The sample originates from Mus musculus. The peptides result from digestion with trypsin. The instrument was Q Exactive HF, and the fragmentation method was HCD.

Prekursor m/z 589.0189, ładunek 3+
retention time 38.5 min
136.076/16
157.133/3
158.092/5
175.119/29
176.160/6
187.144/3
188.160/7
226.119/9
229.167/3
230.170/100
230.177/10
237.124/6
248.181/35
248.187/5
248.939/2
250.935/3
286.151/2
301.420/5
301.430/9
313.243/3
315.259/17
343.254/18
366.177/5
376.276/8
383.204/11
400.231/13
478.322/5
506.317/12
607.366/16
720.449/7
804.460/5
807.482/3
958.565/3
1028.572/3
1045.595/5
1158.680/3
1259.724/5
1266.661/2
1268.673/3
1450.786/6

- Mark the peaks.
  imm Y 136.076, y1-NH3 158.092, y1 175.119, internal PQ 226.119, whole tag 230.170, y2-NH3 286.151, a1 315.259, b1 343.254, y3-NH3 383.204, y3 400.231, a2 478.322, b2 506.317, b3 607.366, b4 720.449, b5 807.482, y6 958.565, y7-NH3 1028.572, y7 1045.595, y8 1158.680, y9 1259.724

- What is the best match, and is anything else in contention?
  {"[TMT6plex]-IYTLSSNK[TMT6plex]PQR": "firm"}

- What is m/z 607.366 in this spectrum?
  For m/z 607.366, the assignment is b3: the first 3 residues (IYT), charge 1+.